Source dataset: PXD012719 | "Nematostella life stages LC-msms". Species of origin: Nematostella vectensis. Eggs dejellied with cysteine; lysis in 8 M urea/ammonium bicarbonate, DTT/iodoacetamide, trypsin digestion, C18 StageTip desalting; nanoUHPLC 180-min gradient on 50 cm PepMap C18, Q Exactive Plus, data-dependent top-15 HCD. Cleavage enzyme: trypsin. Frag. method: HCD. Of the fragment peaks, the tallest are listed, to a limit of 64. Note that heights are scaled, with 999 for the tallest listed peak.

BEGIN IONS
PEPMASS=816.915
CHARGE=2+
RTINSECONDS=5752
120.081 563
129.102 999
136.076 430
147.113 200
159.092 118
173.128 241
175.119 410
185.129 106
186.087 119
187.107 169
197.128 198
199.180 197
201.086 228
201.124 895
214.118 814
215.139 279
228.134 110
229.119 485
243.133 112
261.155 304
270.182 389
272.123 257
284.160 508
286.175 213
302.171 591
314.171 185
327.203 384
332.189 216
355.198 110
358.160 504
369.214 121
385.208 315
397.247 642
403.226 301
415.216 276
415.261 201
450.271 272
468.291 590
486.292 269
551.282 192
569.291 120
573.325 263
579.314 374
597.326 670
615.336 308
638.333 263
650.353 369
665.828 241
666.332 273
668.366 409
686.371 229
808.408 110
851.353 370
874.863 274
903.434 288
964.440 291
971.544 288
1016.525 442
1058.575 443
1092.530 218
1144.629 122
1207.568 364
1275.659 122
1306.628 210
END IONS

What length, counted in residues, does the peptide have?
Its length is 14 residues.

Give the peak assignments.
y1 175.119 | b2 214.118 | b3 327.203 | p-17^2 808.408 | y7 851.353 | y8 964.440 | y9 1092.530 | y10 1207.568 | y11 1306.628

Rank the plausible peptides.
VNIVDKITEEMGER (99%)

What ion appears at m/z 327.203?
That peak, m/z 327.203, is b3: the first 3 residues (VNI), charge 1+.

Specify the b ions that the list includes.
b2 and b3.

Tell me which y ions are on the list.
y1, y7, y8, y9, y10 and y11.